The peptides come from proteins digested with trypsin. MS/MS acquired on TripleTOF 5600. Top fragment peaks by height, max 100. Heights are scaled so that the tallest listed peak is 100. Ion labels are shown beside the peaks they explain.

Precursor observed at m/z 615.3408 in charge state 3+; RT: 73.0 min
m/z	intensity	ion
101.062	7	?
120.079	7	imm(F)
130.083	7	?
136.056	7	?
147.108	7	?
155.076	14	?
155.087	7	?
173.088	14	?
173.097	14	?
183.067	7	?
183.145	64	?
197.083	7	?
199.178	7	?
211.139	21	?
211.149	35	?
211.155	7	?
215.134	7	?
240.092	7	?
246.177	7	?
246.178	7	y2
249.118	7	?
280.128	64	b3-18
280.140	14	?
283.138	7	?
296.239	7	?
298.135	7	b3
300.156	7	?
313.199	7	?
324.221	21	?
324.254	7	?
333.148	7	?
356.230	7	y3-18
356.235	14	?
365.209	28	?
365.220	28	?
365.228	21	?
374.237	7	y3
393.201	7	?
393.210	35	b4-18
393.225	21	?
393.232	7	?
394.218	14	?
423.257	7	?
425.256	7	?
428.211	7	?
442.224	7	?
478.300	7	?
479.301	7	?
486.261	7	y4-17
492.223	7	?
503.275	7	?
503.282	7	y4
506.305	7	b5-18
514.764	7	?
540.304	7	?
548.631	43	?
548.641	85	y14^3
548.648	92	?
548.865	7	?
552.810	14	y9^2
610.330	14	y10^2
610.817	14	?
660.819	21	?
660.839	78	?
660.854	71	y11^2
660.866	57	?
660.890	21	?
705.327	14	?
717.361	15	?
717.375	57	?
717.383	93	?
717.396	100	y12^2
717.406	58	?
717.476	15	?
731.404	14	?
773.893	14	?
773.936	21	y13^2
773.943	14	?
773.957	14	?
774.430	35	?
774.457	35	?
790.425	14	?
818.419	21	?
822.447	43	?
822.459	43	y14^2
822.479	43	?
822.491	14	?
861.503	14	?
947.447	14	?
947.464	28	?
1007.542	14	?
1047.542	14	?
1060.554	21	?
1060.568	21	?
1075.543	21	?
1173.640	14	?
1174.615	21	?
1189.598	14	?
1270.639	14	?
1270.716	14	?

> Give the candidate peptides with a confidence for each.
EAPLITDRFNALEQVK (prob. 99%)